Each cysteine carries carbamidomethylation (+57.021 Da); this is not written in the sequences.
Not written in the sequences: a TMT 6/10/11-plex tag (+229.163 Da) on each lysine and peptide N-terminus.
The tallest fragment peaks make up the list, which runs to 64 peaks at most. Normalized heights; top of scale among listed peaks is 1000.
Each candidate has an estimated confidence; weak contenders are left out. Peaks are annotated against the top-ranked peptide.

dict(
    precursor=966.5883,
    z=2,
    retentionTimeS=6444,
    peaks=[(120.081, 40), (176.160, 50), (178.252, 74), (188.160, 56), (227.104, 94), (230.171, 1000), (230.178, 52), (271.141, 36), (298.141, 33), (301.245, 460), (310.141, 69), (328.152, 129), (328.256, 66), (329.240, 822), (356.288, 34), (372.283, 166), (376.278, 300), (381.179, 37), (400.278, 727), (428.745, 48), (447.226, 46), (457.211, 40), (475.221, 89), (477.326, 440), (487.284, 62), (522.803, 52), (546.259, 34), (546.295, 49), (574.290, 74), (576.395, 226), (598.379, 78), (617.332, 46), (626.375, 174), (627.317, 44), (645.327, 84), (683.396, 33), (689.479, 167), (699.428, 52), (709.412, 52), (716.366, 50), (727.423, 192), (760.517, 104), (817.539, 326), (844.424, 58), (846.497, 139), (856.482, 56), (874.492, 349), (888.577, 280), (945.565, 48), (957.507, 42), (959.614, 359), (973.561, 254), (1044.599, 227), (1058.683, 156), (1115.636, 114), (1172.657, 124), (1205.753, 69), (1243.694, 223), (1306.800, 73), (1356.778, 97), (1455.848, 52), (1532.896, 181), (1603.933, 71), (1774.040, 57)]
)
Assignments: 120.081 -> imm F; 227.104 -> internal PE; 230.171 -> cleaved tag; 271.141 -> internal AAGA; 298.141 -> internal APE; 301.245 -> a1+; 310.141 -> internal PET-H2O; 328.152 -> internal PET; 329.240 -> b1+; 372.283 -> a2+; 376.278 -> y1+; 400.278 -> b2+; 475.221 -> internal PETF; 477.326 -> y2+; 574.290 -> internal PETFV; 576.395 -> y3+; 598.379 -> a4+; 626.375 -> b4+; 645.327 -> internal PETFVA; 689.479 -> y4+; 699.428 -> a5+; 709.412 -> b5-H2O+; 727.423 -> b5+; 760.517 -> y5+; 817.539 -> y6+; 846.497 -> a6+; 856.482 -> b6-H2O+; 874.492 -> b6+; 888.577 -> y7+; 945.565 -> a7+; 959.614 -> y8+; 973.561 -> b7+; 1044.599 -> b8+; 1058.683 -> y9+; 1115.636 -> b9+; 1172.657 -> b10+; 1205.753 -> y10+; 1243.694 -> b11+; 1306.800 -> y11+; 1356.778 -> b12+; 1455.848 -> b13+; 1532.896 -> y13+; 1603.933 -> y14+
Candidate peptides:
1. VAPETFVAAGALVTK - 0.99
Modified residues: only the fixed ones
Monoisotopic mass: 1931.1497 Da
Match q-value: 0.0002
Species: Desulfitobacterium hafniense

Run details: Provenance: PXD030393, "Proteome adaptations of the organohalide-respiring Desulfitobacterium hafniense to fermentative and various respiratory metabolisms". Organism of origin: Desulfitobacterium hafniense DCB-2. Sample details: strain: DCB-2; material: cells; extract: OFF-Gel peptide fraction; fraction: 07. The protein sample was treated with trypsin for digestion. Instrument: Orbitrap Fusion Lumos, HCD.